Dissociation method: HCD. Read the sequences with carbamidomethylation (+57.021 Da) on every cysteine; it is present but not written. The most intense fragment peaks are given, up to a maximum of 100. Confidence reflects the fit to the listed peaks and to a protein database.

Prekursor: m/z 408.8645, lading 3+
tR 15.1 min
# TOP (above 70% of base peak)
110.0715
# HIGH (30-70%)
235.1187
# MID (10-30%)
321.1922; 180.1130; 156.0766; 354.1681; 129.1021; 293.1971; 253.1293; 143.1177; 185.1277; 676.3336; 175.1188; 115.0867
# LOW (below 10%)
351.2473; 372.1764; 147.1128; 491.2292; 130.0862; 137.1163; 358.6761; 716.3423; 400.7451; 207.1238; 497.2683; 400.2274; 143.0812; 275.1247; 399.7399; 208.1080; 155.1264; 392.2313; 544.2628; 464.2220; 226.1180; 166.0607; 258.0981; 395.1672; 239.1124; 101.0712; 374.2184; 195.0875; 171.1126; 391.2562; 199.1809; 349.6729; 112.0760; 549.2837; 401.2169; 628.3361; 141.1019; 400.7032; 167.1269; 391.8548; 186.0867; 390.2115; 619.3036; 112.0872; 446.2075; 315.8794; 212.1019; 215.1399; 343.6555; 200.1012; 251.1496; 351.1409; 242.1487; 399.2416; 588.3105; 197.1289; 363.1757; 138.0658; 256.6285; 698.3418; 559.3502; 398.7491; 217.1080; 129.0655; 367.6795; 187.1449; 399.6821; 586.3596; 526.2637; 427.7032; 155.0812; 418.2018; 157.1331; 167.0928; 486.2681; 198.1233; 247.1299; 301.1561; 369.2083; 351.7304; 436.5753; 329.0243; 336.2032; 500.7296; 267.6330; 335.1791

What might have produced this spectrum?
HPHHPQHTPH (0.99)

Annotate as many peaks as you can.
156.0766 -> y1 +H | 253.1293 -> y2 +P | 491.2292 -> y4 +HT | 619.3036 -> y5 +Q | 716.3423 -> y6 +P | 358.6761 -> y6²⁺ | 544.2628 -> y9²⁺ +PHH | 363.1757 -> y9³⁺ | 235.1187 -> b2 +HP | 372.1764 -> b3 +H | 367.6795 -> b6²⁺ +HPQ | 138.0658 -> y1-H2O | 698.3418 -> y6-H2O | 349.6729 -> y6-H2O²⁺ | 418.2018 -> y7-H2O²⁺ | 217.1080 -> b2-H2O | 354.1681 -> b3-H2O | 207.1238 -> a2 | 198.1233 -> int. PQ-CO | 226.1180 -> int. PQ | 239.1124 -> int. HT | 247.1299 -> int. HH-CO | 275.1247 -> int. HH | 464.2220 -> int. PQHT | 101.0712 -> Q immonium | 110.0715 -> H immonium